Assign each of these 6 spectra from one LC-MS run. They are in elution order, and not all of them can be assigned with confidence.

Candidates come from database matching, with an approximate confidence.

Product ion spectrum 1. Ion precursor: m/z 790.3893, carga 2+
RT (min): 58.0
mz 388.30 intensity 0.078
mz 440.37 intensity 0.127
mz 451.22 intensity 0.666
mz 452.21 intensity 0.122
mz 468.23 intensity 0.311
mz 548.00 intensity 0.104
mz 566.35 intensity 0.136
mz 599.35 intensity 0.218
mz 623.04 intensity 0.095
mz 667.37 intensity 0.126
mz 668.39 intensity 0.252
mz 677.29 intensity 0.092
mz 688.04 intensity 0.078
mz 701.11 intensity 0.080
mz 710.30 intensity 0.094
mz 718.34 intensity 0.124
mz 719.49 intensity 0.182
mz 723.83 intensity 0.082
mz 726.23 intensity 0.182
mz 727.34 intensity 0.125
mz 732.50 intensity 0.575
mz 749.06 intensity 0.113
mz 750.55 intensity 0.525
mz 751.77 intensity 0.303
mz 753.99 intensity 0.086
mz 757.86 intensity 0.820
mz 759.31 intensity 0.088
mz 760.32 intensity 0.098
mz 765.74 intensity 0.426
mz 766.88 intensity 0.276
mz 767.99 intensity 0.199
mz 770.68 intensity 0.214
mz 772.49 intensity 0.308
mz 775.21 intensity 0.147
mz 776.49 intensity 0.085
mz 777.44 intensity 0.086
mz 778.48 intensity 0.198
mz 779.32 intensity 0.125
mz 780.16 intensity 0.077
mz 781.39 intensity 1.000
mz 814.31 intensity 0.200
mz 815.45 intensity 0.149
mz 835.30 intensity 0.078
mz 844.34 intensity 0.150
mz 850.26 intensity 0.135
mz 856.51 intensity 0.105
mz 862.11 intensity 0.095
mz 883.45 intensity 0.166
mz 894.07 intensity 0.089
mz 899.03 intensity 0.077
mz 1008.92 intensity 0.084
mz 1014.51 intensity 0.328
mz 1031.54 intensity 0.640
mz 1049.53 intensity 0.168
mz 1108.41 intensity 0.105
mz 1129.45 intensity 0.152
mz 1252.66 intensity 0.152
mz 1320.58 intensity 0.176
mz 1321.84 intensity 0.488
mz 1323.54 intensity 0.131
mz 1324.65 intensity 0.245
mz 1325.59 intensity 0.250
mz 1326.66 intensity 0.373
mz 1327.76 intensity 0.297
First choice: [TMTpro]-YMS[Phospho]FTDK[TMTpro] [99%]
Peak assignments: 451.22 y1, 566.35 y2, 667.37 y3, 814.31 y4, 468.23 b1, 599.35 b2, 1129.45 b6, 883.45 y5-H3PO4, 668.39 b3-H3PO4, 1031.54 b6-H3PO4, 440.37 a1, 1014.51 y6-H3PO4 or b5, 781.39 parent-H2O++, 452.21 y1 iso1

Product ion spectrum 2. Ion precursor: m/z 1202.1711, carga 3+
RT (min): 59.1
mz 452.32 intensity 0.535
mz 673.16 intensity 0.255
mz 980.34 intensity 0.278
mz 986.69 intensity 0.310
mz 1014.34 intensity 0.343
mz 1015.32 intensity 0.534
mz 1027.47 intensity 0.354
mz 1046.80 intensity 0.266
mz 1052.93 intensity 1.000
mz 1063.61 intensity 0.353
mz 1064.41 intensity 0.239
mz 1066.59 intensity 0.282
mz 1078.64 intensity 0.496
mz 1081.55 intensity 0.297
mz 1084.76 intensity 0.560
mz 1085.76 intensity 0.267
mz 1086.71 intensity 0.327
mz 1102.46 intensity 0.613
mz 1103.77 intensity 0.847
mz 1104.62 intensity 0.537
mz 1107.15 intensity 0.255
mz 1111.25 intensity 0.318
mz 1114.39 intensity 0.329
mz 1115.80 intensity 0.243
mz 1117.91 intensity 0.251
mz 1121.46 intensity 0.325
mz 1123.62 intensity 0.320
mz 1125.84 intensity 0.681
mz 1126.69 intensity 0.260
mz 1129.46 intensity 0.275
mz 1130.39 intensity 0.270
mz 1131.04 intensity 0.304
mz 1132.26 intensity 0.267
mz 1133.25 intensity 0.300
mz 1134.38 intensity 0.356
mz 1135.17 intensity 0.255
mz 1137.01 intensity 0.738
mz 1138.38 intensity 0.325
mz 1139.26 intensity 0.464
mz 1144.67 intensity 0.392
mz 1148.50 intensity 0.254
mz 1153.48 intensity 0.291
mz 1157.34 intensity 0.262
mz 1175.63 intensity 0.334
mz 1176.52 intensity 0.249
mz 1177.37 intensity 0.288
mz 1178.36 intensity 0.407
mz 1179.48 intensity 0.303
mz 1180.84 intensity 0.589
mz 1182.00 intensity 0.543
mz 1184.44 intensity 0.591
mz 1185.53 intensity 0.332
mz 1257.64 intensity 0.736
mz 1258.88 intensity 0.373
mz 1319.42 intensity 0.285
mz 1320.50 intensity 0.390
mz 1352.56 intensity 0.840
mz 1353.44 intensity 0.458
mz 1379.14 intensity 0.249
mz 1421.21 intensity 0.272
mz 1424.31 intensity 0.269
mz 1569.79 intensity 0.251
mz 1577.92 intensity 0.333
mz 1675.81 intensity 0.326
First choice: [TMTpro]-FPS[Phospho]GNQGGAGPSQGSGGGTGGSVYTEDNDDDLYG [35%]; alternatively [TMTpro]-FPSGNQGGAGPSQGSGGGTGGS[Phospho]VYTEDNDDDLYG [5%]; alternatively something unlisted [60%]
Positional isomers that this scan does not fully resolve.
Peak assignments for the leading candidate: 1319.42 y11, 452.32 b1, 1015.32 b6, 1129.46 b8, 1257.64 b10, 1569.79 b13 or b30++

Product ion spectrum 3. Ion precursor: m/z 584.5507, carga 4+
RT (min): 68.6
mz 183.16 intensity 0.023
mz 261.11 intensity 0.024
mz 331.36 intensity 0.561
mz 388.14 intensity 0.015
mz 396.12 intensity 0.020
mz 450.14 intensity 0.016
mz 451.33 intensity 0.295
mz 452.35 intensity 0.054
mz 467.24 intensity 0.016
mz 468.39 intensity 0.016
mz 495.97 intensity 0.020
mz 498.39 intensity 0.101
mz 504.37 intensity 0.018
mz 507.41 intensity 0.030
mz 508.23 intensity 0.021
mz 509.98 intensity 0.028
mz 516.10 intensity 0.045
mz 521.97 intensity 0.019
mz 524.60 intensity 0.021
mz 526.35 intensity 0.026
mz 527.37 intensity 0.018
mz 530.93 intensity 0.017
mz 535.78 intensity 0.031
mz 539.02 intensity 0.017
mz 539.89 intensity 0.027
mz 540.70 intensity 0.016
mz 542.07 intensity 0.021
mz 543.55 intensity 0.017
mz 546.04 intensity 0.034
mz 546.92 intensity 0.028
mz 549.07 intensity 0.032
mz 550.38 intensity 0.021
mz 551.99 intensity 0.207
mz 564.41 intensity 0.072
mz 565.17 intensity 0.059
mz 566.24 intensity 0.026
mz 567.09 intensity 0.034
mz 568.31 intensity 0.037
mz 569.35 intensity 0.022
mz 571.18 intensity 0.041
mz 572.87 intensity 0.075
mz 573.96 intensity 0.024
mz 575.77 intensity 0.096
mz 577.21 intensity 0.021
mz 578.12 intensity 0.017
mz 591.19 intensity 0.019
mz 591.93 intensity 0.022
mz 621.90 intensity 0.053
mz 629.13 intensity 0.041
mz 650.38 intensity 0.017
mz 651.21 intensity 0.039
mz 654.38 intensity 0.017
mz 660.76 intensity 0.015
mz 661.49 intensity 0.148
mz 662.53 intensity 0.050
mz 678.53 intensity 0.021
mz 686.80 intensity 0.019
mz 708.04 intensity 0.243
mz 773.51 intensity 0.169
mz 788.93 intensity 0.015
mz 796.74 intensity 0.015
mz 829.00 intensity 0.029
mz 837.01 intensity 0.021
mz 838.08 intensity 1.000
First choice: [TMTpro]-T[Phospho]LDRSGDLGDMEPLK[TMTpro] [65%]; alternatively [TMTpro]-TLDRS[Phospho]GDLGDMEPLK[TMTpro] [30%]
Positional isomers that this scan does not fully resolve.
Peak assignments for the leading candidate: 451.33 y1, 564.41 y2, 331.36 y3++, 621.90 b8++, 708.04 b10++, 838.08 b12++, 572.87 b8-H3PO4++, 661.49 y3 or y9++, 773.51 b11++ or y4-NH3, 452.35 y1 iso1

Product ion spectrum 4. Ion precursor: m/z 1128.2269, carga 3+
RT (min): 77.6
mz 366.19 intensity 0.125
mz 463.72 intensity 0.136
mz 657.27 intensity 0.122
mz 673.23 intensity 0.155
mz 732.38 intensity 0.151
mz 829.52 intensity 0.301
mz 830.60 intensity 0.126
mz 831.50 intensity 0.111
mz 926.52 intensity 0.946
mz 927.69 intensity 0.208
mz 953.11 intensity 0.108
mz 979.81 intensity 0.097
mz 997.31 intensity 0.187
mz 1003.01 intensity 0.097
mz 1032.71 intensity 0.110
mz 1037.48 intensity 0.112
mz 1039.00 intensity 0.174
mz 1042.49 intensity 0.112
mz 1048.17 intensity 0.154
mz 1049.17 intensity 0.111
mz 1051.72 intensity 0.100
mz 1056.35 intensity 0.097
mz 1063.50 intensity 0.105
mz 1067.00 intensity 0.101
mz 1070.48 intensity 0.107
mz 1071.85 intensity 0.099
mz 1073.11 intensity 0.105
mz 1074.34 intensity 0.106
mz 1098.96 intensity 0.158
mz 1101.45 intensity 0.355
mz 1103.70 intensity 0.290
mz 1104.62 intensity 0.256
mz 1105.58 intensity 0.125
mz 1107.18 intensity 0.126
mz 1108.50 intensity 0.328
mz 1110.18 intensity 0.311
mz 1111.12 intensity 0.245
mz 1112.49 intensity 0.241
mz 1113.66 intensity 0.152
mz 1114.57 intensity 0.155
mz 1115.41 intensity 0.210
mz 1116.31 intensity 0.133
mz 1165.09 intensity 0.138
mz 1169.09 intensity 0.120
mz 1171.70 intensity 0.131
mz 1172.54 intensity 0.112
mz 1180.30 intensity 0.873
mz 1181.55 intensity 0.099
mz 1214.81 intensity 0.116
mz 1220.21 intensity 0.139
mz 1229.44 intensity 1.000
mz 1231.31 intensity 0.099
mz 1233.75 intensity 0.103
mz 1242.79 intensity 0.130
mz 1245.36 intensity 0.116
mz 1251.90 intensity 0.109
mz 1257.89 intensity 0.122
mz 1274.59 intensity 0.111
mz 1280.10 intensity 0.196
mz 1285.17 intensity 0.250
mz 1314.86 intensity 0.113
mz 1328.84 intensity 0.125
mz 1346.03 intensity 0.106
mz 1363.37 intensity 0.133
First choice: [TMTpro]-FPVREDLS[Phospho]DVTDEDTGPAQPPPPSK[TMTpro] [70%]; alternatively [TMTpro]-FPVREDLSDVT[Phospho]DEDTGPAQPPPPSK[TMTpro] [15%]; alternatively [TMTpro]-FPVREDLSDVTDEDT[Phospho]GPAQPPPPSK[TMTpro] [5%]
Positional isomers that this scan does not fully resolve.
Peak assignments for the leading candidate: 732.38 y4, 829.52 y5, 926.52 y6, 463.72 y6++, 1165.09 b18++, 1229.44 b19++, 953.11 b14-H3PO4++, 1180.30 b19-H3PO4++, 1220.21 b19-H2O++, 830.60 y5 iso1, 927.69 y6 iso1

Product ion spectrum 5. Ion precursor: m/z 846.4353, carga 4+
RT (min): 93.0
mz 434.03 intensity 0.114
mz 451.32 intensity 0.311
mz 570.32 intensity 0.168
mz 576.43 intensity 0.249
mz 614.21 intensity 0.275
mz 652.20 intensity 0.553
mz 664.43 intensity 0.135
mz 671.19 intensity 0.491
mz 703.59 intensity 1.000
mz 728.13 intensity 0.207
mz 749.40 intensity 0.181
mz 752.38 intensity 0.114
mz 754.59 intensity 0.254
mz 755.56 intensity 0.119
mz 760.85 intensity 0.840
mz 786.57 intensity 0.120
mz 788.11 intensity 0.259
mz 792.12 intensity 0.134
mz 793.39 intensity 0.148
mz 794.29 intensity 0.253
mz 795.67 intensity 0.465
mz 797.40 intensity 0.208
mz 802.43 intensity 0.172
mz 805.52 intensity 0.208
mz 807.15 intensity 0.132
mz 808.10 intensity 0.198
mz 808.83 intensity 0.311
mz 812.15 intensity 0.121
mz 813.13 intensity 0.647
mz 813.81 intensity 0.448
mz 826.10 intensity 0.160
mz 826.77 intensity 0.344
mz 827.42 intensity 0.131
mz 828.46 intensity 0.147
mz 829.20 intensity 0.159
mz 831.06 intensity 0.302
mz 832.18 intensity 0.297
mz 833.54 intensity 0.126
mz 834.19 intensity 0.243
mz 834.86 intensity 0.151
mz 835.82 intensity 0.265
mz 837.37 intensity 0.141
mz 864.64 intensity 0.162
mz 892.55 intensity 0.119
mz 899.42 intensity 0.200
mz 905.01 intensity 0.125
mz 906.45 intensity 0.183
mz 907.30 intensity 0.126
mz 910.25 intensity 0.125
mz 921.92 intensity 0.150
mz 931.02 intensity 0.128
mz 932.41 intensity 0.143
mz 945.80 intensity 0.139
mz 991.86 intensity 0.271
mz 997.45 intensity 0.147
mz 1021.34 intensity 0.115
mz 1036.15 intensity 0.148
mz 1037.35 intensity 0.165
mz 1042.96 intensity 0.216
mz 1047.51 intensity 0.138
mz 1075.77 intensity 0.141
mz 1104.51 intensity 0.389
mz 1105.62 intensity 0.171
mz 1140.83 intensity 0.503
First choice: [TMTpro]-EK[TMTpro]PELAEPS[Phospho]HLNGPSSDLEAAFLSR [35%]; alternatively [TMTpro]-EK[TMTpro]PELAEPSHLNGPSS[Phospho]DLEAAFLSR [30%]; alternatively [TMTpro]-EK[TMTpro]PELAEPSHLNGPS[Phospho]SDLEAAFLSR [25%]
Positional isomers that this scan does not fully resolve.
Peak assignments for the leading candidate: 664.43 y6, 793.39 y7, 906.45 y8, 1021.34 y9, 703.59 b7++, 826.77 b17+++, 786.57 b9-H3PO4++, 434.03 b2++ or b1, 907.30 y8 iso1

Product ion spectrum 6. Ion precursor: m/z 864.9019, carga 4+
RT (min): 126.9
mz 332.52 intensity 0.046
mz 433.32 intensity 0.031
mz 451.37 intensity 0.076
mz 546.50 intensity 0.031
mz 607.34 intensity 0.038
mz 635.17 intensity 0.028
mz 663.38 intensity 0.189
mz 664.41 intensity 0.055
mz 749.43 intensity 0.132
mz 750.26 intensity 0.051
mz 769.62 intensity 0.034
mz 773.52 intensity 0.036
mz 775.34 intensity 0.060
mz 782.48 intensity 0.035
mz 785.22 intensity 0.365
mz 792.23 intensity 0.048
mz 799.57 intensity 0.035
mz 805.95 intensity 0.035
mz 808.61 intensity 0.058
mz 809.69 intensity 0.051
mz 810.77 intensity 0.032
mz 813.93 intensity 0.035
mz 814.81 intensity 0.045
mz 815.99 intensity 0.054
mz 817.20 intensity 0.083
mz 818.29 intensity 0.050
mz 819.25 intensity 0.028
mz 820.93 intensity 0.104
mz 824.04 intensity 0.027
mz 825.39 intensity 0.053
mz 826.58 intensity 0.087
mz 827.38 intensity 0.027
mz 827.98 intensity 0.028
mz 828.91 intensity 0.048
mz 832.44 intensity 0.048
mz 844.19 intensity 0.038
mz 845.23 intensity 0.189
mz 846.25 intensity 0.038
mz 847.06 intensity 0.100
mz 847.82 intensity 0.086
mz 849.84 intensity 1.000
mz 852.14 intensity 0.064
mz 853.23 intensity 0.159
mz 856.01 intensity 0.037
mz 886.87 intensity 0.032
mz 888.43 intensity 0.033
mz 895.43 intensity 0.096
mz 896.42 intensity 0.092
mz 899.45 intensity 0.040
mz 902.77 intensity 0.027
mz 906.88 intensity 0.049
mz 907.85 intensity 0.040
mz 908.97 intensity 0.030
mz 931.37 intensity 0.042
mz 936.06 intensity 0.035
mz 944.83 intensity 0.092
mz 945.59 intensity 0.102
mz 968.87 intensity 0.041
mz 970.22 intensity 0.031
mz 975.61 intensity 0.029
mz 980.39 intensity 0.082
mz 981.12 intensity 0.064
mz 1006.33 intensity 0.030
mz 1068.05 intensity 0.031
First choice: [TMTpro]-QITQEDDDS[Phospho]DEEVAPENFFSLPDK[TMTpro] [70%]; alternatively [TMTpro]-QIT[Phospho]QEDDDSDEEVAPENFFSLPDK[TMTpro] [15%]
Positional isomers that this scan does not fully resolve.
Peak assignments for the leading candidate: 451.37 y1, 663.38 y3, 749.43 y10++, 785.22 y11++, 775.34 b4, 895.43 b12++, 944.83 b13++, 980.39 b14++ or b15-H3PO4++, 664.41 y3 iso1

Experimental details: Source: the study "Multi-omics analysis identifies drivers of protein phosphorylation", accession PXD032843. Organism: Mus musculus. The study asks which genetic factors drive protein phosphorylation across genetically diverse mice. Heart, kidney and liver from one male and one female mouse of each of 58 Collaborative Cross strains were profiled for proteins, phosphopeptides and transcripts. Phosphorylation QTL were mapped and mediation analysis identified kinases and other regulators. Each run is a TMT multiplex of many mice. Proteins were cut into peptides with trypsin. The data were collected using CID fragmentation. MS2 resolution: low (0.5 m/z tolerance).